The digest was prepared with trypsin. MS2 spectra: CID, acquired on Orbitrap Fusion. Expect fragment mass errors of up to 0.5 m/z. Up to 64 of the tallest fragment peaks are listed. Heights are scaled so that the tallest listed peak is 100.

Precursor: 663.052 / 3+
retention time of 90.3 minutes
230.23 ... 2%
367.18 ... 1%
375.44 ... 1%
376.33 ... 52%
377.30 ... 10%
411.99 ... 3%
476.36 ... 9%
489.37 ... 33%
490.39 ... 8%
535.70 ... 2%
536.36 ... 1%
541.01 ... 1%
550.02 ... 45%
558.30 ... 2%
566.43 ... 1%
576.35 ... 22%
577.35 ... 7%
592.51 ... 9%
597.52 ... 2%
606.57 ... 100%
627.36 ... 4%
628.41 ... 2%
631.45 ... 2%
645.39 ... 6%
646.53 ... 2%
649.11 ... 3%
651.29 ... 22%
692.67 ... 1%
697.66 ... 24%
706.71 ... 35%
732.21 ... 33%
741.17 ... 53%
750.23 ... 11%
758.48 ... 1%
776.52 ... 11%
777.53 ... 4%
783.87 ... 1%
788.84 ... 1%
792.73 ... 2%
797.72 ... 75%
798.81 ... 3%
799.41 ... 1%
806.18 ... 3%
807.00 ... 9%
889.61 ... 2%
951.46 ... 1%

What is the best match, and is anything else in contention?
(+229.16)-HAQQQEFLLSSIK(+229.16)
Certainty: 99%
Alternatives: -

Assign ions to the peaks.
y1 +K(+229.16) = 376.33, y2 +I = 489.37, y3 +S = 576.35, y5 +LS = 776.52, y6 +L = 889.61, b5(2+) = 411.99, b6(2+) +E = 476.36, b7(2+) +F = 550.02, b8(2+) +L = 606.57, b10(2+) +LS = 706.71, b11(2+) +S = 750.23, y4-H2O = 645.39, b10-H2O(2+) = 697.66, b11-H2O(2+) = 741.17, b12-H2O(2+) = 797.72, y1 13C = 377.30, y2 13C = 490.39, y3 13C = 577.35, y4-H2O 13C = 646.53, y5 13C = 777.53

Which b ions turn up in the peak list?
b5, b6, b7, b8, b10 and b11.

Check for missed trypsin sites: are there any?
No missed cleavages.